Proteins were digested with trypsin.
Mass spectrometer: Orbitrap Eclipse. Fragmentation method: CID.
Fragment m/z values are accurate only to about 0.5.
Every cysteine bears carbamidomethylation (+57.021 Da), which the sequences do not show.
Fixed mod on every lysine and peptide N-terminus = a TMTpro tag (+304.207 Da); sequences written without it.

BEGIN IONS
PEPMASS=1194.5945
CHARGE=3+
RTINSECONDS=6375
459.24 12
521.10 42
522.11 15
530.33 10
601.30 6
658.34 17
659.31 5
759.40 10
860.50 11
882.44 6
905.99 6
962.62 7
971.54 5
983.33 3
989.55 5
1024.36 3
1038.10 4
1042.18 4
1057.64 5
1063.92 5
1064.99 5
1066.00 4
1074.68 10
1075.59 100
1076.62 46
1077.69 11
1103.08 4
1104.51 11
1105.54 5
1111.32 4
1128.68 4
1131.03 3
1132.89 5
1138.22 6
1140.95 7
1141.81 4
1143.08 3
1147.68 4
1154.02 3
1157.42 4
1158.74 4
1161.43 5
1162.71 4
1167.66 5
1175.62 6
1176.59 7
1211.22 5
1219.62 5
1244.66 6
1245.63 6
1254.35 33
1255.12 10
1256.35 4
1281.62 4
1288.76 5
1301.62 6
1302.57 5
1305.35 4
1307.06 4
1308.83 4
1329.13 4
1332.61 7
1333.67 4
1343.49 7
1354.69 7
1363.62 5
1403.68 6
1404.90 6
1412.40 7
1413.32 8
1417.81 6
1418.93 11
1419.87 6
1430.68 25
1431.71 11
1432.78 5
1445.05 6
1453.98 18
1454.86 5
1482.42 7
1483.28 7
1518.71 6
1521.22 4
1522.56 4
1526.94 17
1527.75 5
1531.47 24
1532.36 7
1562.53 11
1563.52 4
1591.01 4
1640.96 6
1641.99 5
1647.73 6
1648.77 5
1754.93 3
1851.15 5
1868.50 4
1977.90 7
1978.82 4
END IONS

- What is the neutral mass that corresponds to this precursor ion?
  The m/z less the proton mass (1.00728), all multiplied by 3, is 3580.762 Da.

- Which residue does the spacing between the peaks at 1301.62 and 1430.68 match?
  Gap 129.06: glutamate (E), residue mass 129.04.

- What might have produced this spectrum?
  EWLDNIPEEPILM[Oxidation]TYELADETTGAAGGGLR (confidence 0.99)

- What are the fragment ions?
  [(459.24, "y5"), (530.33, "y6"), (601.30, "y7"), (658.34, "y8"), (659.31, "y8 iso1"), (759.40, "y9"), (860.50, "y10"), (989.55, "y11"), (1057.64, "b6-18"), (1075.59, "b6"), (1104.51, "y12"), (1105.54, "y12 iso1"), (1140.95, "y22(2+)"), (1147.68, "b16(2+)"), (1175.62, "y13"), (1254.35, "y24(2+)"), (1301.62, "b8"), (1302.57, "b8 iso1"), (1417.81, "y15"), (1430.68, "b9"), (1431.71, "b9 iso1"), (1453.98, "b22-18(2+)"), (1526.94, "b24(2+)"), (1562.53, "b25(2+)"), (1640.96, "b11"), (1641.99, "b11 iso1"), (1647.73, "b28(2+)")]